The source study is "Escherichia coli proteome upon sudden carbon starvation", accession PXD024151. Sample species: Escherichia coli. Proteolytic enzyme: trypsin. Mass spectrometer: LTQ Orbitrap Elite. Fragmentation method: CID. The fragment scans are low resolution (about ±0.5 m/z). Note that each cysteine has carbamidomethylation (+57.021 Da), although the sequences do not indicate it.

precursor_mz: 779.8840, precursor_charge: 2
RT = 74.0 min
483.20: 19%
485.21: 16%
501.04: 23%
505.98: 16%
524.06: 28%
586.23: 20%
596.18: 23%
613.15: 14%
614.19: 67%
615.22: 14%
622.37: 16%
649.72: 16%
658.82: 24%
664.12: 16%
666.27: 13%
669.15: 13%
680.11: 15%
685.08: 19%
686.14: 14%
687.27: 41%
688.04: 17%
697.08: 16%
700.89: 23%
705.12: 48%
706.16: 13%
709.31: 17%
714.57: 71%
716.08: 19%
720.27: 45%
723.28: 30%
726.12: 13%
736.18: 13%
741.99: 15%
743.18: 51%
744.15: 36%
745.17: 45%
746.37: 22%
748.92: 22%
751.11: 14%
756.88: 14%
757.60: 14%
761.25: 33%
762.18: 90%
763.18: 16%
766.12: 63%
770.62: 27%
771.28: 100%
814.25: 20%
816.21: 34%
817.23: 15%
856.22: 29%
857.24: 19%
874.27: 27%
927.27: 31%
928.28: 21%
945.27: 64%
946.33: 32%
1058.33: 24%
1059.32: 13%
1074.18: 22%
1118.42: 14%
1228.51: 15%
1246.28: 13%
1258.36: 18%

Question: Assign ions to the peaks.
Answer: 485.21 -> b6; 586.23 -> b7; 614.19 -> y6; 615.22 -> y6 isotope; 771.28 -> precursor-H2O(2+); 945.27 -> b11; 946.33 -> b11 isotope

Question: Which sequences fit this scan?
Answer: AAGGNNTSGSKGQNAPK, 95%

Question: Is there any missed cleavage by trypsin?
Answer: 1 altogether: after K11.

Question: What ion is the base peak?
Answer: For m/z 771.28, the assignment is precursor-H2O(2+): the whole peptide after loss of water.